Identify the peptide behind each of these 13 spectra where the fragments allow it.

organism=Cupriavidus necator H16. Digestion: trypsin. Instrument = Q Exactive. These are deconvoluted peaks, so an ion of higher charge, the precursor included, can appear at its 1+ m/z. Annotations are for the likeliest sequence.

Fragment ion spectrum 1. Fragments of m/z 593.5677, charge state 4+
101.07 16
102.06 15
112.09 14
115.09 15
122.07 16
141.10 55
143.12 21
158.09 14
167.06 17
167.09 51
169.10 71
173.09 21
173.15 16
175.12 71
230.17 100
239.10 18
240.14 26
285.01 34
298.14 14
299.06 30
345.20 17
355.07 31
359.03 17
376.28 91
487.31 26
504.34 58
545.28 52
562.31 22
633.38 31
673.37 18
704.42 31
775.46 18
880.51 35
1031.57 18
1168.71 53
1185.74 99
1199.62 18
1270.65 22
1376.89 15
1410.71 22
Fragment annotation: {"y(1)": 376.28, "y(2)": 504.34, "y(3)": 633.38, "y(4)": 704.42, "y(5)": 775.46, "b(4)": 673.37, "b(10)": 1199.62, "b(11)": 1270.65, "y(2)-NH3": 487.31, "b(13)-H2O": 1410.71, "a(1)": 102.06, "a(2)": 173.09, "internal APA": 240.14, "internal PAE": 298.14, "imm. Q": 101.07, "cleaved tag": 230.17}
Rank 1: EADK(tmt)PAETAGAASAPAAEQK(tmt) (0.90)
Error: -0.7 ppm; Matched intensity: 40%; Taxon: Cupriavidus necator

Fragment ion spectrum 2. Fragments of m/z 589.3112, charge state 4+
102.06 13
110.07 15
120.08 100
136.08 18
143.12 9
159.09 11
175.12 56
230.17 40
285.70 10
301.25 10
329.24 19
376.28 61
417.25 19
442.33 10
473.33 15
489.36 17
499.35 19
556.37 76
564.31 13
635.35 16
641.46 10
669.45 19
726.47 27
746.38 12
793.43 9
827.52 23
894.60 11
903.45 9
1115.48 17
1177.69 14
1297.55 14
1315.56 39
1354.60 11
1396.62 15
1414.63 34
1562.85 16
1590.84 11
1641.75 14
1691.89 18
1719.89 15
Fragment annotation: {"y(1)": 175.12, "y(3)": 417.25, "y(4)": 564.31, "y(5)": 635.35, "y(12)": 1315.56, "y(13)": 1414.63, "b(1)": 329.24, "b(2)": 442.33, "b(3)": 499.35, "b(4)": 556.37, "b(5)": 669.45, "b(6)": 726.47, "b(7)": 827.52, "b(15)": 1590.84, "b(16)": 1719.89, "y(6)-H2O": 746.38, "y(12)-H2O": 1297.55, "y(13)-H2O": 1396.62, "a(1)": 301.25, "a(5)": 641.46, "a(15)": 1562.85, "a(16)": 1691.89, "imm. E": 102.06, "imm. F": 120.08, "cleaved tag": 230.17}
Rank 1: (tmt)-VLGGLGTLVAEGGAQEAFLER and a calcium ion in place of two protons (+37.947 Da), position not fixed by the fragments (0.90)
Taxon: Cupriavidus necator

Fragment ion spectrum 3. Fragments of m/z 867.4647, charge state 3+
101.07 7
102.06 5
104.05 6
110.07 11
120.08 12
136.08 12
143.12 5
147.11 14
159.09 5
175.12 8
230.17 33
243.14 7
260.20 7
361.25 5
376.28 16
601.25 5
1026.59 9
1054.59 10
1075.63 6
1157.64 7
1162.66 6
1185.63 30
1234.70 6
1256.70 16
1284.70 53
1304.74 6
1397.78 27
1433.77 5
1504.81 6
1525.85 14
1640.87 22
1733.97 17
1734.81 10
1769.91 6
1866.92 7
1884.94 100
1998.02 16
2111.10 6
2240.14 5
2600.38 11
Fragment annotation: {"y(1)": 376.28, "y(16)": 2240.14, "b(5)": 1075.63, "b(6)": 1162.66, "b(8)": 1304.74, "b(9)": 1433.77, "b(10)": 1504.81, "y(14)-NH3": 1734.81, "imm. E": 102.06, "imm. M": 104.05, "cleaved tag": 230.17}
Rank 1: (tmt)-EK(tmt)MVESAAEASEELMEK(tmt) isolated at M+2 (0.80); alternatively anything else (0.20)

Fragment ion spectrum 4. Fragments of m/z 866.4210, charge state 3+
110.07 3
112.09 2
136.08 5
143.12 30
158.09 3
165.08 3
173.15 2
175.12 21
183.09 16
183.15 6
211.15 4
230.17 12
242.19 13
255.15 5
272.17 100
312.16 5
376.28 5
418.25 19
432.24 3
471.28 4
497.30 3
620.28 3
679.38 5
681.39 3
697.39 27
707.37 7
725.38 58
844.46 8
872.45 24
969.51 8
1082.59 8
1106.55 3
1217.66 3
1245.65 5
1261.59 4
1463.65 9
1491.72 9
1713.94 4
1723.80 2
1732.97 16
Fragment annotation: {"y(1)": 175.12, "y(2)": 272.17, "y(10)": 1106.55, "b(2)": 418.25, "b(4)": 725.38, "b(5)": 872.45, "b(6)": 969.51, "b(7)": 1082.59, "b(8)": 1245.65, "b(10)": 1491.72, "y(1)-NH3": 158.09, "y(2)-NH3": 255.15, "b(4)-H2O": 707.37, "b(12)-H2O": 1723.80, "a(4)": 697.39, "a(5)": 844.46, "a(8)": 1217.66, "internal PI-CO": 183.15, "internal PI": 211.15, "internal PVD": 312.16, "internal PIYMD": 620.28, "imm. H": 110.07, "imm. R-NH3": 112.09, "imm. Y": 136.08, "cleaved tag": 230.17}
Rank 1: (tmt)-STP(ox)H(cam)FPIYMDYSATTPVDPR (0.40); alternatively anything else (0.60)

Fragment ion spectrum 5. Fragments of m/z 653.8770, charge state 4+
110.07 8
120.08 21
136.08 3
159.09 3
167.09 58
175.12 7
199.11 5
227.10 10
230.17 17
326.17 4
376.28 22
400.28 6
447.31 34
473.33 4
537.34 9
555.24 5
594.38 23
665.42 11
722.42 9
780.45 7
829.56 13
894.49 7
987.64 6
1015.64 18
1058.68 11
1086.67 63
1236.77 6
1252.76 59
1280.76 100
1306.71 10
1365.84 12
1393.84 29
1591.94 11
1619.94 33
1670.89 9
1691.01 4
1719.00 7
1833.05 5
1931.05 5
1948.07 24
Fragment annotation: {"y(1)": 376.28, "y(2)": 447.31, "y(3)": 594.38, "y(4)": 665.42, "y(5)": 780.45, "y(6)": 894.49, "b(3)": 829.56, "b(4)": 1015.64, "b(5)": 1086.67, "b(6)": 1280.76, "b(7)": 1393.84, "b(9)": 1619.94, "b(10)": 1719.00, "b(11)": 1833.05, "b(12)": 1948.07, "b(12)-NH3": 1931.05, "a(4)": 987.64, "a(5)": 1058.68, "a(6)": 1252.76, "a(7)": 1365.84, "a(9)": 1591.94, "a(10)": 1691.01, "internal PE-CO": 199.11, "internal PE": 227.10, "internal PEV": 326.17, "internal PEVND": 555.24, "imm. H": 110.07, "imm. F": 120.08, "imm. W": 159.09, "cleaved tag": 230.17}
Rank 1: (tmt)-K(tmt)IEWAH(cam)LPEVNDAFAK(tmt) (0.90)
Error: +2.2 ppm; Matched intensity: 83%; Taxon: Cupriavidus necator

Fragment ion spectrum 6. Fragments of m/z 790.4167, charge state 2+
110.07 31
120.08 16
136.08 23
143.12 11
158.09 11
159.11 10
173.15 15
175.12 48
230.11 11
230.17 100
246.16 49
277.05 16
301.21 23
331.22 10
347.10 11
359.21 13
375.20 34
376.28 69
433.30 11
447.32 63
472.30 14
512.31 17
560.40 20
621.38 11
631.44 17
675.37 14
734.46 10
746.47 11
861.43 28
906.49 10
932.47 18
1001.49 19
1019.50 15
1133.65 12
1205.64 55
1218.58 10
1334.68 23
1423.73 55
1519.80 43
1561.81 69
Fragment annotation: {"y(1)": 175.12, "y(2)": 246.16, "y(3)": 375.20, "b(1)": 301.21, "b(10)": 1205.64, "b(11)": 1334.68, "y(1)-NH3": 158.09, "imm. Y": 136.08, "cleaved tag": 230.17}
Rank 1: (tmt)-ALSNIAYAGDEAR (0.50); alternatively anything else (0.50)

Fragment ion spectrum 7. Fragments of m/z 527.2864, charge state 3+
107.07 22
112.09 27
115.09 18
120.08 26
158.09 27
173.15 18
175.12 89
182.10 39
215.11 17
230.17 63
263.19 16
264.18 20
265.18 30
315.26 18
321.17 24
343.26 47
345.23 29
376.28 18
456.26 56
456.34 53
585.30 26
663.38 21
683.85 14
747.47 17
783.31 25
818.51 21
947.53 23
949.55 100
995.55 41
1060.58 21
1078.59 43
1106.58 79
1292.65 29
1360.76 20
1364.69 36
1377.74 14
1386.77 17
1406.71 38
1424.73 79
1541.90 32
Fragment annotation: {"y(1)": 175.12, "y(3)": 345.23, "b(1)": 343.26, "b(2)": 456.34, "b(8)": 1106.58, "b(10)": 1292.65, "y(1)-NH3": 158.09, "y(4)-H2O": 456.26, "a(1)": 315.26, "imm. R-NH3": 112.09, "cleaved tag": 230.17}
Rank 1: (tmt)-LIAPIAMEEGLR plus a potassium ion in place of a proton (+37.956 Da), site not determined (0.90)
Taxon: Cupriavidus necator

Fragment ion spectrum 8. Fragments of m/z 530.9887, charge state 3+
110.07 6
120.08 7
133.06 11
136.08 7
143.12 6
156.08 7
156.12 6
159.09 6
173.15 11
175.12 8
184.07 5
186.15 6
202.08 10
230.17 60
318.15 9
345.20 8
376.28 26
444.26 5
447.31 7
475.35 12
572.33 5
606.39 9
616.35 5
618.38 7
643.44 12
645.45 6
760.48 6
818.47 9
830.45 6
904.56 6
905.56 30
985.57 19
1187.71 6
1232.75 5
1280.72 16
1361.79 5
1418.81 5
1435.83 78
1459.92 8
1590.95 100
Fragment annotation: {"y(3)": 606.39, "y(5)": 818.47, "y(7)": 1232.75, "b(5)": 985.57, "parent": 1590.95, "cleaved tag": 230.17}
Rank 1: (tmt)-EGK(tmt)PDK(tmt)VM (0.50); alternatively anything else (0.50)

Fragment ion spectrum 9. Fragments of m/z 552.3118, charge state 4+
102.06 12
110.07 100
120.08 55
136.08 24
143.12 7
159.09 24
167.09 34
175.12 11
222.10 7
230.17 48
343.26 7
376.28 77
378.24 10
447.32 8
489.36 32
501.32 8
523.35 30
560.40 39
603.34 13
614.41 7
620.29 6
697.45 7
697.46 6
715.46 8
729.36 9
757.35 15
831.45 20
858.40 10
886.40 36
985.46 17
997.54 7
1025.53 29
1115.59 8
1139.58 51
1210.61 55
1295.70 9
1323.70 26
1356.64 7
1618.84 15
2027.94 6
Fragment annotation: {"y(1)": 376.28, "y(2)": 489.36, "y(3)": 560.40, "y(4)": 697.46, "b(3)": 603.34, "b(5)": 831.45, "b(6)": 1025.53, "b(7)": 1139.58, "b(8)": 1210.61, "b(9)": 1323.70, "a(6)": 997.54, "a(9)": 1295.70, "imm. E": 102.06, "imm. H": 110.07, "imm. W": 159.09, "cleaved tag": 230.17}
Rank 1: (tmt)-MIELDH(cam)NALWHALK(tmt) (0.75); alternatively anything else (0.25)

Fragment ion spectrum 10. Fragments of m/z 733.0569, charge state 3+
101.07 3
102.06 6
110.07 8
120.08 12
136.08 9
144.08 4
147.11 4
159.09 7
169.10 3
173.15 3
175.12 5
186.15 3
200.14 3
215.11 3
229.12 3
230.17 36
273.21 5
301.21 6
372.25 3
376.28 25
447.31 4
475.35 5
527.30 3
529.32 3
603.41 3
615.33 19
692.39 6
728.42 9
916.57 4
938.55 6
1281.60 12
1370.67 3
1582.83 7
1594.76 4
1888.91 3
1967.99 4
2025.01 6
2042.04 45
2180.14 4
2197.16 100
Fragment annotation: {"y(1)": 376.28, "y(2)": 475.35, "y(3)": 603.41, "y(6)": 916.57, "y(7)++": 527.30, "y(10)": 1370.67, "y(12)": 1582.83, "b(1)": 301.21, "b(2)": 372.25, "b(5)": 615.33, "b(6)": 728.42, "b(11)": 1281.60, "b(14)": 1594.76, "a(1)": 273.21, "parent": 2197.16, "imm. Q": 101.07, "imm. E": 102.06, "cleaved tag": 230.17}
Rank 1: (tmt)-AAGADIVGMEDLAEQVK(tmt) with a sodium ion in place of a proton (+21.982 Da); the site is not settled (0.90)
Taxon: Cupriavidus necator

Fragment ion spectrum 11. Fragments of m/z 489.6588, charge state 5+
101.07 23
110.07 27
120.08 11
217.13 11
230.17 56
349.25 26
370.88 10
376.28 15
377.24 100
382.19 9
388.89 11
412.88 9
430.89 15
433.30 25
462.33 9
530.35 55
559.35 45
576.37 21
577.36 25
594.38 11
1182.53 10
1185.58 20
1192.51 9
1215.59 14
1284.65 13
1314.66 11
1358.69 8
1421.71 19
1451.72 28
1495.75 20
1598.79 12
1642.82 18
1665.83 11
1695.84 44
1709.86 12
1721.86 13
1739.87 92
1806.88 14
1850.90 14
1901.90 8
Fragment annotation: {"y(1)": 376.28, "y(2)": 433.30, "y(3)": 530.35, "y(11)": 1358.69, "y(12)": 1495.75, "y(13)": 1642.82, "y(14)": 1739.87, "b(1)": 377.24, "b(3)": 577.36, "y(14)-H2O": 1721.86, "y(15)-NH3": 1850.90, "b(3)-H2O": 559.35, "a(1)": 349.25, "a(2)": 462.33, "internal PFH": 382.19, "imm. Q": 101.07, "imm. H": 110.07, "imm. F": 120.08, "cleaved tag": 230.17}
Rank 1: (tmt)-FLSQPFHVAEVFTGSPGK(tmt) and a calcium ion in place of two protons (+37.947 Da), position not fixed by the fragments (0.90)
Taxon: Cupriavidus necator

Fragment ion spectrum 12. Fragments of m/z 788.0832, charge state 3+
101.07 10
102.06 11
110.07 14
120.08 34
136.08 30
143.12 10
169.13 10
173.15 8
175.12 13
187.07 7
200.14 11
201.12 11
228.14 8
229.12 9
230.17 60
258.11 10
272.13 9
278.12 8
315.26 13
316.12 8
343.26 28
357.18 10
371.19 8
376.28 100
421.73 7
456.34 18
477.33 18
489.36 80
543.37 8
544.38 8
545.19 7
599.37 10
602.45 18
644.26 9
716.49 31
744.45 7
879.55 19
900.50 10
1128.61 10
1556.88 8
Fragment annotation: {"y(1)": 376.28, "y(2)": 489.36, "y(3)": 602.45, "y(4)": 716.49, "y(5)": 879.55, "b(6)": 644.26, "internal GE": 187.07, "internal NL-CO": 200.14, "internal EV-CO": 201.12, "internal NL": 228.14, "internal EV": 229.12, "internal AGE": 258.11, "internal GVD": 272.13, "internal YN": 278.12, "internal DEA": 316.12, "internal VAGE": 357.18, "internal EAVA": 371.19, "imm. E": 102.06, "imm. Y": 136.08, "cleaved tag": 230.17}
Rank 1: VNDDEAVAGEVGVDIYNLIK(tmt) (0.90)
Error: +0.5 ppm; Matched intensity: 65%; Taxon: Cupriavidus necator

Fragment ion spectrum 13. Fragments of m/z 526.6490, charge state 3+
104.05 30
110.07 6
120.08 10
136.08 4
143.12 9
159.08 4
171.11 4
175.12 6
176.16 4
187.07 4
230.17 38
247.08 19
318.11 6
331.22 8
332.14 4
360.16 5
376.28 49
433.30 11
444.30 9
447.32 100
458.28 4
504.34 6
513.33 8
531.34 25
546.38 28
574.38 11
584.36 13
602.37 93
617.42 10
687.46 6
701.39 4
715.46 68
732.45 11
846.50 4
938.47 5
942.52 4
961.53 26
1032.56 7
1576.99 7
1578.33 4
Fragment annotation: {"y(1)": 376.28, "y(2)": 447.32, "y(3)": 546.38, "y(4)": 617.42, "y(5)": 732.45, "b(1)": 331.22, "b(2)": 444.30, "b(3)": 531.34, "b(4)": 602.37, "b(5)": 715.46, "b(6)": 846.50, "b(7)": 961.53, "b(8)": 1032.56, "b(3)-H2O": 513.33, "b(4)-H2O": 584.36, "a(4)": 574.38, "a(5)": 687.46, "internal AV-CO": 143.12, "internal SA": 159.08, "internal AV": 171.11, "internal DA": 187.07, "internal MD": 247.08, "internal MDA": 318.11, "internal IMD": 360.16, "imm. M": 104.05, "cleaved tag": 230.17}
Rank 1: (tmt)-TLSAIMDAVAK(tmt) (0.99)
Error: -0.8 ppm; Matched intensity: 88%; Taxon: Cupriavidus necator